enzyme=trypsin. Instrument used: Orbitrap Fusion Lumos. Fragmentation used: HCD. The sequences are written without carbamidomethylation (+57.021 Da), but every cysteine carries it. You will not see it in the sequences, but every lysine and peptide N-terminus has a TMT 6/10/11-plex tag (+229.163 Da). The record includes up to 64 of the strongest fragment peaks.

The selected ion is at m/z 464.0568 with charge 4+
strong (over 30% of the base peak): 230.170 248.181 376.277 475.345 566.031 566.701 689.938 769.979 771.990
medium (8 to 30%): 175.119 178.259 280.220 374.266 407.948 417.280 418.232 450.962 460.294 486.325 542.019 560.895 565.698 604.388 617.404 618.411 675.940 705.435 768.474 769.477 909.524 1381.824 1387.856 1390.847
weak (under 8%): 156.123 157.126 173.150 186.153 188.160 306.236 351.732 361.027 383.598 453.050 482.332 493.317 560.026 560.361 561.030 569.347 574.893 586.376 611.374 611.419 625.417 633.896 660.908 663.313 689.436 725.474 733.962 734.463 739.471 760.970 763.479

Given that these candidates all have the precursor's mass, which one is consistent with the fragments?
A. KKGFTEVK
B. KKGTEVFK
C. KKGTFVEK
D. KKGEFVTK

A.

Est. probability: 0.99
Assigned peaks:
cleaved tag: 230.170
y1: 376.277
b6 2+: 689.938
y2: 475.345
b6 3+: 460.294
y3: 604.388
y4: 705.435
y6: 909.524
precursor 3+: 618.411
b5 3+: 417.280
y7 2+: 633.896
b4 3+: 383.598
b7 2+: 739.471
y3-H2O: 586.376
b7 3+: 493.317
b5 2+: 625.417
b4 2+: 574.893